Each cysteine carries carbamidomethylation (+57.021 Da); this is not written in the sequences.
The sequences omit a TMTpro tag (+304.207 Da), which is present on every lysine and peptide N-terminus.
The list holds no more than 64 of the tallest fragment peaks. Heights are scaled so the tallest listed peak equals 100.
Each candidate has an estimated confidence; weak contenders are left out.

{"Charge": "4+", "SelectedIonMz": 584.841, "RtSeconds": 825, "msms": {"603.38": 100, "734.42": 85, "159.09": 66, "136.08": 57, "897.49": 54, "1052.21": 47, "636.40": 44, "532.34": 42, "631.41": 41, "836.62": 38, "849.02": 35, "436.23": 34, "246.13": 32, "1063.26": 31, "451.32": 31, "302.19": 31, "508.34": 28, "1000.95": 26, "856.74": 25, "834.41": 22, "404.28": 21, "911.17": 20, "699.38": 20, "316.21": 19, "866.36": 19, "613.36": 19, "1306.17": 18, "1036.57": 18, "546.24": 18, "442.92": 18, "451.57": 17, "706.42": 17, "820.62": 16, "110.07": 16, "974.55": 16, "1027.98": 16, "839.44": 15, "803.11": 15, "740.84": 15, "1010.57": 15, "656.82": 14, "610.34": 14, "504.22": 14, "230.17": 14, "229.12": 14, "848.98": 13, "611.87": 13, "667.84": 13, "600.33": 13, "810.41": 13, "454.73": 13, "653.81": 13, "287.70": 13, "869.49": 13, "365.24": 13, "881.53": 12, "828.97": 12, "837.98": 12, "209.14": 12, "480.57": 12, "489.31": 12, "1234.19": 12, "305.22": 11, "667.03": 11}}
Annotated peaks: 451.32 y1 +K, 508.34 y2 +G, 636.40 y3 +Q, 404.28 b1 +V, 532.34 b2 +Q, 631.41 b3 +V, 974.55 b6 +VED
Top candidate: VQVVEDICLLNIQGK
Confidence: 0.90
Formula: C91[13C]14H180N22[15N]4O30S | Intensity explained: 15% | Bond coverage: 7 of 14 | Protein match: EMILIN-2 (EMILIN2, Q9BXX0) | Precursor neutral mass: 2335.335 Da | Order not shown by the fragments: V4-D6, I7-I12

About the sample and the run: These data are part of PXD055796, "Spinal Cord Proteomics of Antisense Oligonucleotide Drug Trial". The biological material was derived from Homo sapiens. Conditions of this sample: run type: fraction series; material: spinal cord tissue; extract: high-pH reversed-phase peptide fraction; fraction: 06. The digesting enzyme was trypsin. Fragment spectra were generated by HCD and measured on Orbitrap Astral.